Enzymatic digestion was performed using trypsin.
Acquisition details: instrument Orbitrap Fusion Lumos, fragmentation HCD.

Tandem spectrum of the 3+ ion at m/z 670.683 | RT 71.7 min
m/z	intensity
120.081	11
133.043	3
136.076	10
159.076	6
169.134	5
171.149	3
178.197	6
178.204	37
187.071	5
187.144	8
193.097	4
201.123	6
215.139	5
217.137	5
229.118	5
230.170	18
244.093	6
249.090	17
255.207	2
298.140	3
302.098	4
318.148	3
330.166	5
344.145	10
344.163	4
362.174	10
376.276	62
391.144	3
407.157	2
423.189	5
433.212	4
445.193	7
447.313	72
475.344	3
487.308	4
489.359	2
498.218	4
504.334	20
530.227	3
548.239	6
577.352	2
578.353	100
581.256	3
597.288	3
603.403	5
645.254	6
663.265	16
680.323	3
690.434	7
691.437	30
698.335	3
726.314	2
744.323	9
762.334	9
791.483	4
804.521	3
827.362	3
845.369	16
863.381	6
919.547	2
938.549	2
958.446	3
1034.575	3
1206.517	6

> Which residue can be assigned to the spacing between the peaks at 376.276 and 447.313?
The interval measures 71.037 and matches alanine (A), residue mass 71.037.

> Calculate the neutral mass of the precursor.
M = (m/z − 1.00728) × 3 = 2009.027 Da.

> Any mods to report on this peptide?
Yes, the following: oxidation on M1 and a TMT 6/10/11-plex tag on K16.

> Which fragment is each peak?
376.276: y1 +K(tmt), 447.313: y2 +A, 578.353: y3 +M, 691.437: y4 +I, 804.521: y5 +L, 919.547: y6 +D, 1034.575: y7 +D, 249.090: b2 +M(ox)T, 362.174: b3 +L, 433.212: b4 +A, 548.239: b5 +D, 663.265: b6 +D, 762.334: b7 +V, 863.381: b8 +T, 1206.517: b11 +LDD, 344.163: b3-H2O, 530.227: b5-H2O, 645.254: b6-H2O, 698.335: b7-CH4SO, 744.323: b7-H2O, 845.369: b8-H2O, 958.446: b9-H2O, 159.076: int AD-CO, 187.071: int AD, 187.144: int TL-CO, 201.123: int VT, 215.139: int TL, 229.118: int LD, 302.098: int ADD, 330.166: int TLD, 344.145: int LDD, 445.193: int TLDD, 230.170: tag ion

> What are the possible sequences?
M(ox)TLADDVTLDDLIMAK(tmt) (secure)

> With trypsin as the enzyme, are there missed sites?
No.

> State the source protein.
26S proteasome regulatory subunit 4 (Psmc1, P62192), residues 372 to 387.